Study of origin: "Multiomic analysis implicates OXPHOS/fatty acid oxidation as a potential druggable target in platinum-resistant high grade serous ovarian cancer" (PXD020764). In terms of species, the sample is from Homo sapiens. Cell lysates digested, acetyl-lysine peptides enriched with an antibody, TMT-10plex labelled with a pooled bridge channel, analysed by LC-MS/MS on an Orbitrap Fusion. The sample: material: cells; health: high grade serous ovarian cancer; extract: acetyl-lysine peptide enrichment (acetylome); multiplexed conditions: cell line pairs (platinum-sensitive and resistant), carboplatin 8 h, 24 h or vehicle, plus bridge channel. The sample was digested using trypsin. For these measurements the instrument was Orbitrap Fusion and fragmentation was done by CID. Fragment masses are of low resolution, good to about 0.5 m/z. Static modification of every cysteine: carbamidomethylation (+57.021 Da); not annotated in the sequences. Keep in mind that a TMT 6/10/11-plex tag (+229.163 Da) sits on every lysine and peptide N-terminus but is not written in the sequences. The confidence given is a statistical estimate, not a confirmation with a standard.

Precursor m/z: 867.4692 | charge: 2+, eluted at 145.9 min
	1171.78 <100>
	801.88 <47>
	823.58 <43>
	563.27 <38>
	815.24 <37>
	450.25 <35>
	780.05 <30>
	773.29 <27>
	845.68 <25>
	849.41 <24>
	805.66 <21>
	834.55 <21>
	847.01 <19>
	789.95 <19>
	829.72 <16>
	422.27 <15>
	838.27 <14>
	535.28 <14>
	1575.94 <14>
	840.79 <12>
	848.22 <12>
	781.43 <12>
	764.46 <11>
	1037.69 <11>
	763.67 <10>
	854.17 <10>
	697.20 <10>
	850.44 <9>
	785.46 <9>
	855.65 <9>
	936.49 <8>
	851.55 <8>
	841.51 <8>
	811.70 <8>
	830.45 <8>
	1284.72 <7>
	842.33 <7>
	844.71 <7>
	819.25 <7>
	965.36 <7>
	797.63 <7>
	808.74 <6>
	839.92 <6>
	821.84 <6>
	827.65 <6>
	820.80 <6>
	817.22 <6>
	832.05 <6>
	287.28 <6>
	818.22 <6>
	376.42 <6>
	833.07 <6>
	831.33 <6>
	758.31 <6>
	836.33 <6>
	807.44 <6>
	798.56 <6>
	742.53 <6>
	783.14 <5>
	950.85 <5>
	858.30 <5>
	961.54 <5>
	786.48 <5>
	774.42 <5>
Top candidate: GYIPIYTPFFMR
Posterior probability: 99%
PTMs: only the fixed ones
Calculated mass: 1732.9214 Da
Precursor error: +1.4 ppm
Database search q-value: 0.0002
From protein: Serine--tRNA ligase, cytoplasmic (SARS1, P49591)
Protein positions: 219-230
Residues the ladder does not order: P4-I5, P8-R12
Fragment assignments:
	1171.78 <100> [y9]
	801.88 <47> [n/a]
	823.58 <43> [n/a]
	563.27 <38> [b3]
	815.24 <37> [n/a]
	450.25 <35> [b2]
	780.05 <30> [n/a]
	773.29 <27> [b5]
	845.68 <25> [n/a]
	849.41 <24> [n/a]
	805.66 <21> [n/a]
	834.55 <21> [n/a]
	847.01 <19> [n/a]
	789.95 <19> [n/a]
	829.72 <16> [n/a]
	422.27 <15> [a2]
	838.27 <14> [n/a]
	535.28 <14> [a3]
	1575.94 <14> [n/a]
	840.79 <12> [n/a]
	848.22 <12> [n/a]
	781.43 <12> [y6-NH3]
	764.46 <11> [n/a]
	1037.69 <11> [b7]
	763.67 <10> [n/a]
	854.17 <10> [n/a]
	697.20 <10> [y5]
	850.44 <9> [n/a]
	785.46 <9> [n/a]
	855.65 <9> [n/a]
	936.49 <8> [b6]
	851.55 <8> [n/a]
	841.51 <8> [n/a]
	811.70 <8> [n/a]
	830.45 <8> [n/a]
	1284.72 <7> [y10]
	842.33 <7> [n/a]
	844.71 <7> [n/a]
	819.25 <7> [n/a]
	965.36 <7> [n/a]
	797.63 <7> [n/a]
	808.74 <6> [n/a]
	839.92 <6> [n/a]
	821.84 <6> [n/a]
	827.65 <6> [n/a]
	820.80 <6> [n/a]
	817.22 <6> [n/a]
	832.05 <6> [n/a]
	287.28 <6> [b1]
	818.22 <6> [n/a]
	376.42 <6> [n/a]
	833.07 <6> [n/a]
	831.33 <6> [n/a]
	758.31 <6> [n/a]
	836.33 <6> [n/a]
	807.44 <6> [n/a]
	798.56 <6> [n/a]
	742.53 <6> [n/a]
	783.14 <5> [n/a]
	950.85 <5> [n/a]
	858.30 <5> [n/a]
	961.54 <5> [y7]
	786.48 <5> [n/a]
	774.42 <5> [b5 isotope]